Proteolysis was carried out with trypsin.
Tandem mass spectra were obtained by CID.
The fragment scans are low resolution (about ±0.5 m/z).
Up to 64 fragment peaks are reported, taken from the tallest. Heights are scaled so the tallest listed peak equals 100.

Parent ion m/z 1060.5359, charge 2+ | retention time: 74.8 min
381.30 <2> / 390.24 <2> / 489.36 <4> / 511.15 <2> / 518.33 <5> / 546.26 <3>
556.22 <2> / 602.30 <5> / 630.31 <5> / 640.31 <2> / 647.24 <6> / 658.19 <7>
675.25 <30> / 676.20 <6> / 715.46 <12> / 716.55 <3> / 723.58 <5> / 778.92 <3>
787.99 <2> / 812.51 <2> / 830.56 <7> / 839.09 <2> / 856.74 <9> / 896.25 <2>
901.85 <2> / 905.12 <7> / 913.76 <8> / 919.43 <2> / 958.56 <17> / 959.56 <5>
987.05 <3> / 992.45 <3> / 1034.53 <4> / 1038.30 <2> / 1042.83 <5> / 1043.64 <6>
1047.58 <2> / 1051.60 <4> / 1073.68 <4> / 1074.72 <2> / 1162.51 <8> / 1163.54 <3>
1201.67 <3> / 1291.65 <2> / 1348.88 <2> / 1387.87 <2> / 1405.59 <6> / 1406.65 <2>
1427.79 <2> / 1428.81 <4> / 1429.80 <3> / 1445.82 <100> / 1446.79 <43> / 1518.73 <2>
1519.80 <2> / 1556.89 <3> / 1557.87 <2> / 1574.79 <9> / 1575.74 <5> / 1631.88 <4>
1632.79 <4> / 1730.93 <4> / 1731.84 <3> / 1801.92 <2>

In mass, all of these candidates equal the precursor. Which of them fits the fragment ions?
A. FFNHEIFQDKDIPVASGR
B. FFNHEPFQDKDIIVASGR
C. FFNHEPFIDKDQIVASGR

Choice B, FFNHEPFQDKDIIVASGR.

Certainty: confident
Peaks accounted for: a3 (381.30); y4 (390.24); y5 (489.36); a4 (518.33); b4 (546.26); y6 (602.30); a5 (647.24); b5-NH3 (658.19); b5 (675.25); b5 isotope (676.20); y7 (715.46); y7 isotope (716.55); y13^2+ (723.58); y14-H2O^2+ (778.92); y14^2+ (787.99); y8-H2O (812.51); y8 (830.56); y15^2+ (856.74); y16^2+ (913.76); b7 (919.43); y9 (958.56); y9 isotope (959.56); y17^2+ (987.05); precursor-H2O^2+ (1051.60); y10 (1073.68); y10 isotope (1074.72); b9 (1162.51); b9 isotope (1163.54); y11 (1201.67); b11 (1405.59); b11 isotope (1406.65); y13-H2O (1427.79); y13-NH3 (1428.81); y13-NH3 isotope (1429.80); y13 (1445.82); y13 isotope (1446.79); b12 (1518.73); b12 isotope (1519.80); y14-H2O (1556.89); y14 (1574.79); y14 isotope (1575.74); b13 (1631.88); b13 isotope (1632.79); b14 (1730.93); b14 isotope (1731.84); b15 (1801.92)